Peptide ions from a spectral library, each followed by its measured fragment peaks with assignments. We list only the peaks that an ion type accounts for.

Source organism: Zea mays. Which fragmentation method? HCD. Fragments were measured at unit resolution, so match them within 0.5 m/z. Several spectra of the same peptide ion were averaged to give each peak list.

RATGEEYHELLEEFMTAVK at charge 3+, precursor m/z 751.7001
136.09	14	imm Y
147.22	17	y1+
246.27	13	y2+
301.22	5	a3+
317.32	8	y3+
418.40	11	y4+
473.02	73	b8++
515.43	11	b5+
537.35	97	b9++
549.42	7	y5+
593.85	44	b10++
644.48	44	b6+
645.47	11	b6+ 13C
650.64	30	b11++
696.52	9	y6+
715.20	40	b12++
724.17	8	y12++
746.03	14	precursor-H2O+++
770.66	7	b13-H2O++
779.61	100	b13++
805.82	6	y13++
807.48	77	b7+
825.50	11	y7+
826.49	5	y7+ 13C
853.15	42	b14++
918.68	10	b15++
944.49	11	b8+
954.57	24	y8+
955.56	10	y8+ 13C
960.20	30	b16-H2O++
969.19	5	b16++
995.76	7	b17-H2O++
1067.63	26	y9+
1068.61	11	y9+ 13C
1073.56	8	b9+
1180.70	22	y10+
1181.70	11	y10+ 13C
1186.64	5	b10+
1309.75	16	y11+
1310.75	8	y11+ 13C
Estimated confidence: 99%